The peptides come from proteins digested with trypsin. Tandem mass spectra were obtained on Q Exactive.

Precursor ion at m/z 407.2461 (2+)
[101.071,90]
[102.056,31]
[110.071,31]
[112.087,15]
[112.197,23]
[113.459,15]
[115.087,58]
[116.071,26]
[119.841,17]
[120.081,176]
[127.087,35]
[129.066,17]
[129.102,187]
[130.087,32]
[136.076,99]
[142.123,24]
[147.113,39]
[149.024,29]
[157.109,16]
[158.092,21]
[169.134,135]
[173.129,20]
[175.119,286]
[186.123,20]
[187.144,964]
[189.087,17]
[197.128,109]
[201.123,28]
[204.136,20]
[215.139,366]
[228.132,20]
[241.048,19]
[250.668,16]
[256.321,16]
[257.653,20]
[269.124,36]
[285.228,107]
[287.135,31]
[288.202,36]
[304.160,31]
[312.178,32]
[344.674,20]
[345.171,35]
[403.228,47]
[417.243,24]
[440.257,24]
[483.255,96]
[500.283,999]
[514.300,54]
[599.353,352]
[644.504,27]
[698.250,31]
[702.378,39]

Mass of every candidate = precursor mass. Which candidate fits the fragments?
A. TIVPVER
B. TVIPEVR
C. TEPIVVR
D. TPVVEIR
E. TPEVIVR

(A)
b and y ions matched to peaks: 6 for A, 4 for B, 1 for C, 3 for D and 1 for E.

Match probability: 99%
Ion assignments: 102.056: immonium E | 112.087: immonium R-NH3 | 157.109: y(1)-H2O | 158.092: y(1)-NH3 | 175.119: y(1) | 187.144: a(2) | 197.128: b(2)-H2O | 215.139: b(2) | 287.135: y(2)-NH3 | 304.160: y(2) | 403.228: y(3) | 483.255: y(4)-NH3 | 500.283: y(4) | 599.353: y(5)